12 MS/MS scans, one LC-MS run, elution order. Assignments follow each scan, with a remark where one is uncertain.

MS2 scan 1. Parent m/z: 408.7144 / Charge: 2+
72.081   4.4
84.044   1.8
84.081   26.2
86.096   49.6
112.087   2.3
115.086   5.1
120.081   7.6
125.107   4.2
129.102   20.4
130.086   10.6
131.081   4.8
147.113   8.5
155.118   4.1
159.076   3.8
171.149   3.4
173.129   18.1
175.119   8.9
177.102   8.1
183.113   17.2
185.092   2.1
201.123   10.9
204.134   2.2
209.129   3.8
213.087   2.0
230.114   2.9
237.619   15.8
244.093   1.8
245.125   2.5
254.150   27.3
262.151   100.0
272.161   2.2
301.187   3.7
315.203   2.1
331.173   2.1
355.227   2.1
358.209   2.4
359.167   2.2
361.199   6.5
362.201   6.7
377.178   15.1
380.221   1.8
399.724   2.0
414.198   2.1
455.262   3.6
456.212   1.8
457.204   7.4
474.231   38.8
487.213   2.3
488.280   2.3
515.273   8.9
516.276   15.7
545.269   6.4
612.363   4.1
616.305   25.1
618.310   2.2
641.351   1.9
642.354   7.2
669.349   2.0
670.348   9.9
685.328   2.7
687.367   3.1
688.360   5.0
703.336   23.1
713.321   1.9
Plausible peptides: unknown
A peptide near this m/z would explain some peaks: GFRPGPGK [z=2] - y1 147.113, y2 204.134, y3 301.187, y4 358.209, b3 361.199, y5 455.262, b5 515.273, b7 669.349

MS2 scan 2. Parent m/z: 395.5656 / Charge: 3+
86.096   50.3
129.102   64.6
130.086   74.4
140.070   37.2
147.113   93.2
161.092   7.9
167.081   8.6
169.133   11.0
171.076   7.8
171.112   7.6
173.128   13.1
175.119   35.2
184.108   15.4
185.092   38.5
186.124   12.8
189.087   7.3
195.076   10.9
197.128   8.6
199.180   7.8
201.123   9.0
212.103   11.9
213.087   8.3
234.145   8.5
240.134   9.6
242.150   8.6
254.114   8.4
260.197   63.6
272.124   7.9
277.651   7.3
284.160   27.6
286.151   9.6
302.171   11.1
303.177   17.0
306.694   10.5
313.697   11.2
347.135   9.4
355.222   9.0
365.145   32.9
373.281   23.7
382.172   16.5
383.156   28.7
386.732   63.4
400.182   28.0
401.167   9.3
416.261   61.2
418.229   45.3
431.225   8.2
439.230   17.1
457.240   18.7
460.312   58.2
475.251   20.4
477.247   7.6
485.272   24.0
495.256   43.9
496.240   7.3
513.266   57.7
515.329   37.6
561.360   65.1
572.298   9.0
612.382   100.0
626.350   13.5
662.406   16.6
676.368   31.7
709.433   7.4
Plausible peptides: unassigned

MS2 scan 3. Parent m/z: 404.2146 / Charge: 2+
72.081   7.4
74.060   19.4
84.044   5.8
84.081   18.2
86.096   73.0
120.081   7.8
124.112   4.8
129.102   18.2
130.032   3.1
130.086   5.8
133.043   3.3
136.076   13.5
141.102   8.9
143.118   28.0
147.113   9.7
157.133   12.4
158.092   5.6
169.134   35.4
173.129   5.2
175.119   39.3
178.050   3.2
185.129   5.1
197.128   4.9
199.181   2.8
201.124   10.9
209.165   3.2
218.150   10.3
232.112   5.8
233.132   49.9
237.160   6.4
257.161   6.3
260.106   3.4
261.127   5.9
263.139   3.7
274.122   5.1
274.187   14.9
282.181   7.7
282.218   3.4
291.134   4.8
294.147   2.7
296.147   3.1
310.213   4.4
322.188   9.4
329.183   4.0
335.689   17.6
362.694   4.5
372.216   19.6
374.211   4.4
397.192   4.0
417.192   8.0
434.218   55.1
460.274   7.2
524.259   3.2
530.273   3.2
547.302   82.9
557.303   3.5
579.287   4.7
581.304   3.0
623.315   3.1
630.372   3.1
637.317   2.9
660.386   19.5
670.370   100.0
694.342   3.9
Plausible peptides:
- ILM[Oxidation]AMGR (0.55)
- TASLC[Carbamidomethyl]VR at M+1 (0.20)
Peak annotations, taking the likeliest candidate:
86.096,Imm-L/I
158.092,y1-NH3
175.119,y1
199.181,a2
209.165,b2-H2O
260.106,internal-AMG
291.134,y5 2+
310.213,b3-CH4SO
372.216,parent-CH4SO 2+
374.211,b3
417.192,y4-NH3
434.218,y4
694.342,y6

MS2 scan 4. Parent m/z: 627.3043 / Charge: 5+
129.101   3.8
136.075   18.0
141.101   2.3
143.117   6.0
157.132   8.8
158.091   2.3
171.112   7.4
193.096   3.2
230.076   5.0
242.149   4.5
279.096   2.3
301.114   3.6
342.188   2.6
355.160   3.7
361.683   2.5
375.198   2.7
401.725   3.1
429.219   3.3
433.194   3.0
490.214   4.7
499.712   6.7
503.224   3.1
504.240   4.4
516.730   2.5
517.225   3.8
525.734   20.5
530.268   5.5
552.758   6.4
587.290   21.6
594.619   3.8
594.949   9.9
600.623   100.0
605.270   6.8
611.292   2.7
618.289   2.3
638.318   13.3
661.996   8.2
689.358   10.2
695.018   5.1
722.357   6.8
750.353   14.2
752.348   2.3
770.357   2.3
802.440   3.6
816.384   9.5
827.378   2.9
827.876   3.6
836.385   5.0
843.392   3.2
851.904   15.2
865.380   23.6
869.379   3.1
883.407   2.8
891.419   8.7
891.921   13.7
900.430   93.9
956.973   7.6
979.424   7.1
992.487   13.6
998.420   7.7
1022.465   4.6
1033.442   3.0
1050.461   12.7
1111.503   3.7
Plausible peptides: none found

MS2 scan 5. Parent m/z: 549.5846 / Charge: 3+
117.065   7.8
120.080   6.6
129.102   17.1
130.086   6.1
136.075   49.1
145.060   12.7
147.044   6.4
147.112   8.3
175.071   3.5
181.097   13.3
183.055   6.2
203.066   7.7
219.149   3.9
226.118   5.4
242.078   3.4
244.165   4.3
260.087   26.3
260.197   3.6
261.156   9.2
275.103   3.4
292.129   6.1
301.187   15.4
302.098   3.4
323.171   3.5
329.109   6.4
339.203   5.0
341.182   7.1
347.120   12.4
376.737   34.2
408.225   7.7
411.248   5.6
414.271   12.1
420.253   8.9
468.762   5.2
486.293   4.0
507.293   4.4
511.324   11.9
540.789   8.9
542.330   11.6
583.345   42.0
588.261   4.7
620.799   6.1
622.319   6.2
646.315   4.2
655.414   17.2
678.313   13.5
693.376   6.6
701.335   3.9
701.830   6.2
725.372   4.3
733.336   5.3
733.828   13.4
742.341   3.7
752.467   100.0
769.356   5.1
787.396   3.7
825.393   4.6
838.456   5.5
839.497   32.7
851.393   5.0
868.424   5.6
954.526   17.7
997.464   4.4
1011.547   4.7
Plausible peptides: unknown

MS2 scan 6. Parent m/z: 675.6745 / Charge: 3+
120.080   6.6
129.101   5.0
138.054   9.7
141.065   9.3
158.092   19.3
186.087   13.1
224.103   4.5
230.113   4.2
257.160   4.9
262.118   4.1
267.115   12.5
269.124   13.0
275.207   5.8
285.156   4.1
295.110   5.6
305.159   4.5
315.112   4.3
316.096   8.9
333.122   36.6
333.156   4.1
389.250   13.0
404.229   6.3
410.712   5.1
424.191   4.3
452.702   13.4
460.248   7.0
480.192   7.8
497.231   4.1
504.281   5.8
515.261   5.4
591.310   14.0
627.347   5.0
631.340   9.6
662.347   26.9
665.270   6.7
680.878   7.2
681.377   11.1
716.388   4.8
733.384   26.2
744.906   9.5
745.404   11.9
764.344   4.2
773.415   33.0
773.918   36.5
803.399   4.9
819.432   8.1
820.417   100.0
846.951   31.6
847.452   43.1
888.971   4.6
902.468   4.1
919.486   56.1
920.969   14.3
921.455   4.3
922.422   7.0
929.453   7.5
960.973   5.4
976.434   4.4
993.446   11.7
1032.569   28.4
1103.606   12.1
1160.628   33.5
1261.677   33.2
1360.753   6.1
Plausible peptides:
- NAM[Oxidation]FGGAVTGALVSAASNNKK at M+1 (0.85)
Peak annotations:
120.080,Imm-F
129.101,y1-H2O
158.092,a2
186.087,b2
269.124,b3-CH4SO
275.207,y2
315.112,b3-H2O
316.096,b3-NH3
333.122,b3
389.250,y3
480.192,b4
665.270,b7
764.344,b8
819.432,y8
929.453,b11-CH4SO
993.446,b11

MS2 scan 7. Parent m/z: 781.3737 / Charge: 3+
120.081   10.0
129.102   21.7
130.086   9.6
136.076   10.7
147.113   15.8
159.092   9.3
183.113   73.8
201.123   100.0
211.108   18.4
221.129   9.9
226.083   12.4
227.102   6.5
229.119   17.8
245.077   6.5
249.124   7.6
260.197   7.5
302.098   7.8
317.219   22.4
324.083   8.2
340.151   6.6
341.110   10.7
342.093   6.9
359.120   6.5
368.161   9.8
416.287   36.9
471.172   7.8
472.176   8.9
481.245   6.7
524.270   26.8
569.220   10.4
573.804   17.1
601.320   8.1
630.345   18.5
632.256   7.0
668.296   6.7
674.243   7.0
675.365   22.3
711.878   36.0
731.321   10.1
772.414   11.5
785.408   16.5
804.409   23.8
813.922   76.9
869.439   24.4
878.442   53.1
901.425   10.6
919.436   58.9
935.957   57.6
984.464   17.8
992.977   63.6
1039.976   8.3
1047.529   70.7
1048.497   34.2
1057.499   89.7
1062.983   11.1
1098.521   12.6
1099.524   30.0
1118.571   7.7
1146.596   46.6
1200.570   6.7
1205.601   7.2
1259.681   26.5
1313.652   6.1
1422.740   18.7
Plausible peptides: no confident match

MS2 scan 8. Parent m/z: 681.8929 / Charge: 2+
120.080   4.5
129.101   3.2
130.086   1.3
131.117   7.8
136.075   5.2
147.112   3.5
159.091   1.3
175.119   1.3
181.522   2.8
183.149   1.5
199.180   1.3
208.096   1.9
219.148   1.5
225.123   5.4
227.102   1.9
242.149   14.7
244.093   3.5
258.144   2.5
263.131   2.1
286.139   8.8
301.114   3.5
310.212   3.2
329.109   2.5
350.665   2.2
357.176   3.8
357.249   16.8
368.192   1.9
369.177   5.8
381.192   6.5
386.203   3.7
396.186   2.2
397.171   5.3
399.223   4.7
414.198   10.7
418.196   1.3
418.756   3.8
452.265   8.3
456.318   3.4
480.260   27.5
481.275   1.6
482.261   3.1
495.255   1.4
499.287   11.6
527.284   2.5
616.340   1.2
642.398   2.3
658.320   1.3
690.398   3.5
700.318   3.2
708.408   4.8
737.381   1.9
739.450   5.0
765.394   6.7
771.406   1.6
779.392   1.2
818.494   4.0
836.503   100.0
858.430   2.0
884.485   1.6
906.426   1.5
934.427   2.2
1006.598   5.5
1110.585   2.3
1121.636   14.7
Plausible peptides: no reliable match
A peptide near this m/z would explain some peaks: RHPYFYAPELLYYANK [z=3] - y1 147.112, y4 495.255, y5 658.320, y6 771.406, y7 884.485, y9 1110.585

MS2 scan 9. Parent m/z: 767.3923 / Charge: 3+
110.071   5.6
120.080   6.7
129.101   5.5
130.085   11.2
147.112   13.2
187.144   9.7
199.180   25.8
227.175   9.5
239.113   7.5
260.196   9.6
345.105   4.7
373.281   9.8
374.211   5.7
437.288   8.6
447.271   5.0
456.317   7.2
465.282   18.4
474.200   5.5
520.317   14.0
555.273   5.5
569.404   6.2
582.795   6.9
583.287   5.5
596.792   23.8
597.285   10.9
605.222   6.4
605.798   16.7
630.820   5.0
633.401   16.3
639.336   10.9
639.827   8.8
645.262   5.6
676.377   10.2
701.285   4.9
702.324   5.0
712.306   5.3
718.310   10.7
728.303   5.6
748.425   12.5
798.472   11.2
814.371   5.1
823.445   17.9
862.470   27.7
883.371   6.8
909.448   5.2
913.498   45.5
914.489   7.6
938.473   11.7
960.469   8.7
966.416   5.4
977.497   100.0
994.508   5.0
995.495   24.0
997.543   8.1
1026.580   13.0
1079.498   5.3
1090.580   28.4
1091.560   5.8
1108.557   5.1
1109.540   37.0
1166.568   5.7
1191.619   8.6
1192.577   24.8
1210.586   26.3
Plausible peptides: unknown

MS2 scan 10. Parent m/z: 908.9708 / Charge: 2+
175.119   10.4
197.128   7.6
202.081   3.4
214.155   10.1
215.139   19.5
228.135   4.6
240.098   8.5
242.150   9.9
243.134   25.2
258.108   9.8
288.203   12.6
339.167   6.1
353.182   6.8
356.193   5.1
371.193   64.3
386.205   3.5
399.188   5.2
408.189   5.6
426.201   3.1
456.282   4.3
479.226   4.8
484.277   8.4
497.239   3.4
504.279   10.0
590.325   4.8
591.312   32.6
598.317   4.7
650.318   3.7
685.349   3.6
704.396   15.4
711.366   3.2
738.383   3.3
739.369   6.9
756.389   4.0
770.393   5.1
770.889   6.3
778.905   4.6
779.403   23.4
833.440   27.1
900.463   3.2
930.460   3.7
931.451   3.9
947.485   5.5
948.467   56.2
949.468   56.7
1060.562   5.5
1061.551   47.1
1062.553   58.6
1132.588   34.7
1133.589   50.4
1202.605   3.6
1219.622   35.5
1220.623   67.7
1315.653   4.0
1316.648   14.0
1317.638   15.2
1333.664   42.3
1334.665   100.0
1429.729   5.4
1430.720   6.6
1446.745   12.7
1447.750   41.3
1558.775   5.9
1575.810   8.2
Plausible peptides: unidentified
A peptide near this m/z would explain some peaks: IEQLNSAIDEISSQLR [z=2] - y1 175.119, b2 243.134, y2 288.203, b3 371.193, b4 484.277, y5 590.325, b5 598.317, b6 685.349, b7 756.389, y8 947.485, y9 1060.562

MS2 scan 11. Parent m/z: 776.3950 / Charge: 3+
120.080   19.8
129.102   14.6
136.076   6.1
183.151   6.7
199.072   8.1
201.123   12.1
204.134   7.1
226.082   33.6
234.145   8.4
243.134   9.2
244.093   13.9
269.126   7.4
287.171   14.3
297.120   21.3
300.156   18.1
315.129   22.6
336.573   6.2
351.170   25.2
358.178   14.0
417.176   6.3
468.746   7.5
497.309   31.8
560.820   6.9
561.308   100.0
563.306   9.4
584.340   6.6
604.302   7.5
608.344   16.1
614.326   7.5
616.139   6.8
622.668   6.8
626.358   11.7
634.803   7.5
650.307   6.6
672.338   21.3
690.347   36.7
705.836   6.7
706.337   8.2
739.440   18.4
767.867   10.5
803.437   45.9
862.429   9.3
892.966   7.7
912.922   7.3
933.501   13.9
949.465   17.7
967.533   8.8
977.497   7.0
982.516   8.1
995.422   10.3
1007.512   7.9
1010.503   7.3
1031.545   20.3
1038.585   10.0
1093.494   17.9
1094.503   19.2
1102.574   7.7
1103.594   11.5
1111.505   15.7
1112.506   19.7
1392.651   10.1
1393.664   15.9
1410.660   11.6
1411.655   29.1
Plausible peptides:
- ENAFSYDKGVLADILEPIM[Oxidation]GK at M+1 (0.90)
Peak annotations:
120.080,Imm-F
129.102,y1-H2O
136.076,Imm-Y
204.134,y2
226.082,b2-H2O
243.134,internal-LE
244.093,b2
287.171,y3-CH4SO
297.120,b3-H2O
300.156,internal-LAD
315.129,b3
351.170,y3
358.178,internal-PIM[Oxidation]
497.309,y5-CH4SO
561.308,y5
608.344,y11 2+
672.338,y6-H2O
690.347,y6
705.836,b13 2+
706.337,b13 2+ isotope
739.440,y7-CH4SO
803.437,y7
995.422,b9-NH3
1031.545,y9
1038.585,y10-CH4SO
1093.494,b10-H2O
1094.503,b10-H2O isotope
1102.574,y10
1111.505,b10
1112.506,b10 isotope
1392.651,b13-H2O
1393.664,b13-H2O isotope
1410.660,b13
1411.655,b13 isotope

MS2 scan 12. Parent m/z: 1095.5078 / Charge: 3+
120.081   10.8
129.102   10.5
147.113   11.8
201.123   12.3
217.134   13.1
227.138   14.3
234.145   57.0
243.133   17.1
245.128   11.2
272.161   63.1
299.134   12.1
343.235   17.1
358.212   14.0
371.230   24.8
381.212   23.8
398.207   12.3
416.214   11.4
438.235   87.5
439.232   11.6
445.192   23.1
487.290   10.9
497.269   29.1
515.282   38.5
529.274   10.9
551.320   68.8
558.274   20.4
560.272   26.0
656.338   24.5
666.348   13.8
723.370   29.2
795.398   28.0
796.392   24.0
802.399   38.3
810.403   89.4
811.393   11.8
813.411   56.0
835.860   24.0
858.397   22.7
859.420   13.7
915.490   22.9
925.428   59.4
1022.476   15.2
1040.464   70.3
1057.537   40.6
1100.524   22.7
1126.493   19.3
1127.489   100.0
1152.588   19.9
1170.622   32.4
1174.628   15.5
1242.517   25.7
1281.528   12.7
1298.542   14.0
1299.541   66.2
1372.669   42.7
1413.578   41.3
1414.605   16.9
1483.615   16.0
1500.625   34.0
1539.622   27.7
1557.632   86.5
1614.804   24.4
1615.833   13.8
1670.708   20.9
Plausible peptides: no confident match

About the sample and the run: Sample: Lathyrus oleraceus. Pea chloroplasts were lysed, and membranes were separated on discontinuous then continuous sucrose gradients. Fractions were TCA-precipitated, gel-loaded and digested in-gel with trypsin. Peptides were run by nano-LC-MS/MS on a CSH C18 column with an Orbitrap Eclipse and searched with Mascot. Sample details: material: chloroplast membrane fraction; extract: sucrose gradient membrane fraction, in-gel tryptic digest. The enzyme used for digestion was trypsin. Acquisition instrument: Orbitrap Eclipse.